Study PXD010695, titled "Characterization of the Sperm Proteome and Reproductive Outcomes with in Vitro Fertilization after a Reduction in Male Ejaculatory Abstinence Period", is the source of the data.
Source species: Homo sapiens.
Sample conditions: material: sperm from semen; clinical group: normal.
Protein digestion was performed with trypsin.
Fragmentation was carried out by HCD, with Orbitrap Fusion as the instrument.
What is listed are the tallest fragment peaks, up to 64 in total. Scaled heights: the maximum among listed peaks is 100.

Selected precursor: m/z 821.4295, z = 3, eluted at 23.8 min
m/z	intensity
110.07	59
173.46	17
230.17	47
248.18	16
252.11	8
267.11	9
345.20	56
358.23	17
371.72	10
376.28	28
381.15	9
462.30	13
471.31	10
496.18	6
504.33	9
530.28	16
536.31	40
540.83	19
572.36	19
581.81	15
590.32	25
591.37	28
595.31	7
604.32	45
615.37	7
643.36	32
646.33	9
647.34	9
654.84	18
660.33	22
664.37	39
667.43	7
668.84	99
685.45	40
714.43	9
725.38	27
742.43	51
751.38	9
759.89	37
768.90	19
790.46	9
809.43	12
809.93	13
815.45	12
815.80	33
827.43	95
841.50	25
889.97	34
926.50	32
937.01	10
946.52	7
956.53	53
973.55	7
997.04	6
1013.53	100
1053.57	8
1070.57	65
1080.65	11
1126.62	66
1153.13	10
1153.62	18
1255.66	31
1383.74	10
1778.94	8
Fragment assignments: 110.07 (imm H) | 230.17 (intact tag) | 252.11 (internal NH) | 267.11 (internal HE) | 345.20 (b(1)) | 376.28 (y(1)) | 381.15 (internal NHE) | 496.18 (internal DNHE) | 530.28 (b(3)) | 536.31 (y(2)) | 595.31 (b(9)-H2O²⁺) | 604.32 (b(9)²⁺) | 615.37 (a(4)) | 643.36 (b(4)) | 647.34 (y(3)-NH3) | 660.33 (b(10)-NH3²⁺) | 664.37 (y(3)) | 668.84 (b(10)²⁺) | 714.43 (a(5)) | 725.38 (b(11)²⁺) | 742.43 (b(5)) | 759.89 (b(12)-H2O²⁺) | 768.90 (b(12)²⁺) | 809.43 (b(13)-H2O²⁺) | 809.93 (b(13)-NH3²⁺) | 827.43 (y(4)) | 841.50 (b(6)) | 926.50 (y(5)) | 956.53 (b(7)) | 1013.53 (y(6)) | 1070.57 (b(8)) | 1126.62 (y(7)) | 1255.66 (y(8))
Likeliest peptide: [TMT6plex]-N[Deamidated]GQLVVDNHEISVYQC[Carbamidomethyl]K[TMT6plex]
Estimated confidence: confident, 99%
Modifications: a TMT 6/10/11-plex tag on the N-terminus, deamidation on N1, carbamidomethylation on C16 and a TMT 6/10/11-plex tag on K17; Formula: C101[13C]8H174N26[15N]2O34S; Monoisotopic mass: 2461.2677 Da; Matched intensity: 72%; From protein: Glyceraldehyde-3-phosphate dehydrogenase, testis-specific (GAPDHS, O14556); Protein positions: 135-151; Observed mass: 2461.267 Da; Stretches of unproven order: G2-Q3